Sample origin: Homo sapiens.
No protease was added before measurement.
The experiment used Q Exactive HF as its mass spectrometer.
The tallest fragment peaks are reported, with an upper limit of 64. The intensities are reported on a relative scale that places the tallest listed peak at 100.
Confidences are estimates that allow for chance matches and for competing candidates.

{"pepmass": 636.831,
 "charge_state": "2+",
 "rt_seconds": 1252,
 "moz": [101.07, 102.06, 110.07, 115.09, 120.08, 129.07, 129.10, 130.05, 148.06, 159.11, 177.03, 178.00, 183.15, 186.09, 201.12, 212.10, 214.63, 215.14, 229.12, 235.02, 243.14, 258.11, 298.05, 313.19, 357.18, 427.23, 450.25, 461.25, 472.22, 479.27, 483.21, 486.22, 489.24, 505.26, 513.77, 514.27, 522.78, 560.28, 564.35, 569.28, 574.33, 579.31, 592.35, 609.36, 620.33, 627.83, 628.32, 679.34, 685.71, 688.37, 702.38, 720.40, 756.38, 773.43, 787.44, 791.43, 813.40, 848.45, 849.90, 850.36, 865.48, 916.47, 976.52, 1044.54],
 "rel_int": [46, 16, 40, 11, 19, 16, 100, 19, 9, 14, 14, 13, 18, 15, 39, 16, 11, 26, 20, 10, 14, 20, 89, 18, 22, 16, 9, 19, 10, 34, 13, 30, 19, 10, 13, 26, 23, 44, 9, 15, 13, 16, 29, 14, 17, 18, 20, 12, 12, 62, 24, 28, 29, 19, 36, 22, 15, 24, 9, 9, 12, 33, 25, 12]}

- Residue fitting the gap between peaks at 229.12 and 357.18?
  The separation is 128.06, consistent with glutamine (Q) at residue mass 128.06.

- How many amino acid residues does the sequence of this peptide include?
  A total of 12 residues.

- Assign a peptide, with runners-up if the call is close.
  DLQEVKAAARDG, 99%

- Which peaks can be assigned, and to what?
  immonium Q	101.07
immonium E	102.06
a2	201.12
b2	229.12
b3	357.18
y5-NH3	472.22
b4	486.22
y5	489.24
y10-H2O++	513.77
y10++	522.78
y6	560.28
y11++	579.31
prec-H2O++	627.83
prec-NH3++	628.32
y7	688.37
y8	787.44
y9	916.47
y10	1044.54

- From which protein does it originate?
  Talin-1 (TLN1, Q9Y490), residues 1063 to 1074.